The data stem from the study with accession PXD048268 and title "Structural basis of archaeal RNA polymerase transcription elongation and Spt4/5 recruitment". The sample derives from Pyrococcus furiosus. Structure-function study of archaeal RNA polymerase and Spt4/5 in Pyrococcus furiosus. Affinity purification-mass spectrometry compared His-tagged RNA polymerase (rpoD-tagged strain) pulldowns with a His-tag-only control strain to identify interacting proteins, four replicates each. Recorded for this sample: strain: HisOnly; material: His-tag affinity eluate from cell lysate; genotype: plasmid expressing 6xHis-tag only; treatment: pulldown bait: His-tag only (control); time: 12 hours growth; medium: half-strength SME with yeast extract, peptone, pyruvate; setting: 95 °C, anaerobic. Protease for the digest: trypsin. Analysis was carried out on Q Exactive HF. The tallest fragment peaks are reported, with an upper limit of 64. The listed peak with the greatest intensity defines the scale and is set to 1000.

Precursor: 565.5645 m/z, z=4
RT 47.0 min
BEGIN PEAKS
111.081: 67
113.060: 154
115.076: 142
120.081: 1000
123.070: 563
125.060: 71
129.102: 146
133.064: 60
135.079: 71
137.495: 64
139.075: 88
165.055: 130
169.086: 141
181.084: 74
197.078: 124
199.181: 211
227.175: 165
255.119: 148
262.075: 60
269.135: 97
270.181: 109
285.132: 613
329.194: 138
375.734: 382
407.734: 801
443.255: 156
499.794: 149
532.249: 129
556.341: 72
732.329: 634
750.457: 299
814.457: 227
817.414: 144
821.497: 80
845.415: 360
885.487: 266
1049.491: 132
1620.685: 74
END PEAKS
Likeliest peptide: YRPDAEIFGVLIAPM[Oxidation]LKPGR (highly likely)
Modified residues: oxidation on M15 | Chemical formula: C104H167N27O27S | Matched intensity: 65% | Backbone bonds with an ion: 9 of 19 | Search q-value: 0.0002
Peak identities: y3 = 329.194 | y7 = 814.457 | y7 2+ = 407.734 | y8 = 885.487 | y8 2+ = 443.255 | y9 2+ = 499.794 | y10 2+ = 556.341 | b4 = 532.249 | b6 = 732.329 | b7 = 845.415 | b9 = 1049.491 | y7-CH4SO = 750.457 | y7-CH4SO 2+ = 375.734 | y8-CH4SO = 821.497 | a7 = 817.414 | int LI-CO = 199.181 | int LI = 227.175 | int GVL = 270.181 | imm(F) = 120.081